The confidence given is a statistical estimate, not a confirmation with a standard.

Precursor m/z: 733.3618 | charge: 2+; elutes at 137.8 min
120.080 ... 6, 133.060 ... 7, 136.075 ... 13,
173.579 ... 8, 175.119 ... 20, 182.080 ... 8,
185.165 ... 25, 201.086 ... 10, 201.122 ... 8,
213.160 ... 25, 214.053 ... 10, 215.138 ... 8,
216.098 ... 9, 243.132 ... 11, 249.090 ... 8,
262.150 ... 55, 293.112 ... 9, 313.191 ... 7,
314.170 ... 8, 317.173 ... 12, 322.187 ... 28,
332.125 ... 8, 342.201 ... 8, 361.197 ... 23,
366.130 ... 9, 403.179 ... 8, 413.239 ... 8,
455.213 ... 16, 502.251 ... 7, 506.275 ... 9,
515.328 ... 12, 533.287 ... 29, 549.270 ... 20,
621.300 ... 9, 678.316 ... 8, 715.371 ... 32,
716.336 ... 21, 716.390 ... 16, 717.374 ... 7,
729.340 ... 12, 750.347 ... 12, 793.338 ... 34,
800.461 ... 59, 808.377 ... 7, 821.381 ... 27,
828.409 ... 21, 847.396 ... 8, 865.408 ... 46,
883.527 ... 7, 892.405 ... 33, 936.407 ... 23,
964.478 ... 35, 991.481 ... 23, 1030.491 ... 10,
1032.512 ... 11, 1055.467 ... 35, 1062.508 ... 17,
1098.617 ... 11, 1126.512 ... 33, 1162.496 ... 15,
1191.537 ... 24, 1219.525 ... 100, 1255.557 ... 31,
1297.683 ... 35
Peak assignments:
- 403.179: b4
- 502.251: b5
- 847.396: y9-18
- 865.408: y9
- 964.478: y10
Match: VSTDVVGTEMAGATK, 0.80

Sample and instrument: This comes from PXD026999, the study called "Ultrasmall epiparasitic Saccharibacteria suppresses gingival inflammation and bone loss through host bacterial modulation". Sample origin: Schaalia odontolytica. Sample details: material: cell wall; medium: brain heart infusion (BHI) broth; time: 24 h growth; extract: mutanolysin-released cell wall proteins. Digestion of the proteins employed trypsin. The mass spectrometer used for acquisition was Orbitrap Fusion.